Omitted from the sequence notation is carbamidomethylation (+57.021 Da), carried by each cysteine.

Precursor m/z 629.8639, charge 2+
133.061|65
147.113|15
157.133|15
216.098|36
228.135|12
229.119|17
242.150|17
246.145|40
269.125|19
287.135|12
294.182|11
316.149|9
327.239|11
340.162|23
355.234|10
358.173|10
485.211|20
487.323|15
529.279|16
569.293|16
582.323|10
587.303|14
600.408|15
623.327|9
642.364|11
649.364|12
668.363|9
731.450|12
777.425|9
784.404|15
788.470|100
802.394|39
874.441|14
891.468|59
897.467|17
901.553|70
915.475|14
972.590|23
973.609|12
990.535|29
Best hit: AGGTALGMINLLK
Match probability: 99%
Alternatives: none found
Formula: C55H99N15O16S
Theoretical neutral mass: 1257.7115 Da
Mass error: +1.4 ppm
Intensity explained: 40%
Bond coverage: 7 of 12
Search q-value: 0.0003
Observed mass: 1257.713 Da
Marked peaks: 147.11 y1, 216.10 int GGT, 269.13 b4-H2O, 287.14 b4, 340.16 b5-H2O, 358.17 b5, 487.32 y4, 600.41 y5, 731.45 y6, 788.47 y7, 901.55 y8, 972.59 y9
Apparently also in the isolation window: IAGILDSNIVNQNQLFK, 3+, precursor 629.68. Ions: 242.15 b3, 294.18 y2, 355.23 b4, 649.36 y5, 777.43 y6, 891.47 y7, 990.54 y8

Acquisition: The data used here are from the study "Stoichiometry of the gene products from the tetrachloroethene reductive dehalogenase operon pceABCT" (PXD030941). Digested with trypsin. The peptides were measured on Orbitrap Exploris 480.